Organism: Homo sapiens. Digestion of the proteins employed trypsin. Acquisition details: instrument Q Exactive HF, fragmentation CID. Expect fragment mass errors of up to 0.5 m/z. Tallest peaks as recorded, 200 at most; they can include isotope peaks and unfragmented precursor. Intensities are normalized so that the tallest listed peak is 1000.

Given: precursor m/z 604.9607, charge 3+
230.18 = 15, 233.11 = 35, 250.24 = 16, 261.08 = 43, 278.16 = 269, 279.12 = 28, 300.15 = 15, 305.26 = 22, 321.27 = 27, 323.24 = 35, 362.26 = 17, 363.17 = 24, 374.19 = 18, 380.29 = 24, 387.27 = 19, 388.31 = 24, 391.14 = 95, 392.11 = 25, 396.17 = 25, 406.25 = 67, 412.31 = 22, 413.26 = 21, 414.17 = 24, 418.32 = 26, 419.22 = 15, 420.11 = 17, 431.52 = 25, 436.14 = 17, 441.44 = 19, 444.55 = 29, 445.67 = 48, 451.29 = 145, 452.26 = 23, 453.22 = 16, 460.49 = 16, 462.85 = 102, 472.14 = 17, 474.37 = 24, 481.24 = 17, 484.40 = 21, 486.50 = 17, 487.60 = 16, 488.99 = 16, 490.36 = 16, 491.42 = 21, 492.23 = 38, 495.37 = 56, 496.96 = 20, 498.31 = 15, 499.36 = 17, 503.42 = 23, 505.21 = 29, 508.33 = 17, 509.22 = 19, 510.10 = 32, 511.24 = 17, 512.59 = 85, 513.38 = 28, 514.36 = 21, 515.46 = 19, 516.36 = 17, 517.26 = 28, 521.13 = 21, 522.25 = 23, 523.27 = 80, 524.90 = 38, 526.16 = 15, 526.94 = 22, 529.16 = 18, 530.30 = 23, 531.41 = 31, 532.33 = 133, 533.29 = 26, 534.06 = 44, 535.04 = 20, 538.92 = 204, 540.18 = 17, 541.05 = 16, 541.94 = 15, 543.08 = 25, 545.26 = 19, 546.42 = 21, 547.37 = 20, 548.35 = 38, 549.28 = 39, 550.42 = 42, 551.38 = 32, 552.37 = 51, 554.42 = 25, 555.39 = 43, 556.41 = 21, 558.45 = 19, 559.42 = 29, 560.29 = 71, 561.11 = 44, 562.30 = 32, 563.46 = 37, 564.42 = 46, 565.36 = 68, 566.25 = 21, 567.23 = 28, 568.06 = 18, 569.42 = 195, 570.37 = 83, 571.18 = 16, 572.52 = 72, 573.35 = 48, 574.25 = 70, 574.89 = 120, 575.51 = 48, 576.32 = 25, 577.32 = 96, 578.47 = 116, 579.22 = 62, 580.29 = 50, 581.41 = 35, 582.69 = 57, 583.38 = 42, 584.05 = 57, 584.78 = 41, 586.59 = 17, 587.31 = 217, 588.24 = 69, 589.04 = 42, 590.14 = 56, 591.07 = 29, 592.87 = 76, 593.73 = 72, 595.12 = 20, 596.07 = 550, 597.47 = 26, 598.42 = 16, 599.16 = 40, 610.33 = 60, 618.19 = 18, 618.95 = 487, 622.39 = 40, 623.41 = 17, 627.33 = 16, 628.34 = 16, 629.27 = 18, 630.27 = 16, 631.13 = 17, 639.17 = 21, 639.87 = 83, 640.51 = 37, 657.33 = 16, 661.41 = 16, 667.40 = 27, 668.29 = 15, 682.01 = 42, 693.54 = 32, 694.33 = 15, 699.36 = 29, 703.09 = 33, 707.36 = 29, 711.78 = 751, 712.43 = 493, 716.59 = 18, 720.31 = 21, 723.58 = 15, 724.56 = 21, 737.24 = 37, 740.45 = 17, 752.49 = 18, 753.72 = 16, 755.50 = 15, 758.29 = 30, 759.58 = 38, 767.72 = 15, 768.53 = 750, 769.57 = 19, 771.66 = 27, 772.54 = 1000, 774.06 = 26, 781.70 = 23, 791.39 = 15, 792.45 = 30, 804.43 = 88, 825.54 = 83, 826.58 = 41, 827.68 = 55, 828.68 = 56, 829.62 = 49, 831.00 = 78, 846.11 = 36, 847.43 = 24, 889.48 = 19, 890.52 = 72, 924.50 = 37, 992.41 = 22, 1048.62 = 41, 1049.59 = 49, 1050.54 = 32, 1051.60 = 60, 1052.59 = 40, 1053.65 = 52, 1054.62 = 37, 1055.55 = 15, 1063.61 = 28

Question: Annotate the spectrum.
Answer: y1 at 451.29, y2 at 565.36, y3 at 622.39, y7²⁺ at 538.92, y8²⁺ at 618.95, y9²⁺ at 711.78, y10²⁺ at 768.53, y10³⁺ at 512.59, y11²⁺ at 825.54, b2 at 278.16, b3 at 391.14, b4 at 577.32, b5 at 737.24, b9²⁺ at 596.07, b9-H2O²⁺ at 587.31, b3 isotope at 392.11, y1 isotope at 452.26, y2 isotope at 566.25, y3 isotope at 623.41

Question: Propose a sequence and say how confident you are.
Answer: YNIWC(+57.02)STEHGNK(+304.21) - 0.99

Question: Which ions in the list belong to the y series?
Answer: y1, y2, y3, y7, y8, y9, y10 and y11.

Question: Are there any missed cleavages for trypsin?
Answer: The peptide contains none.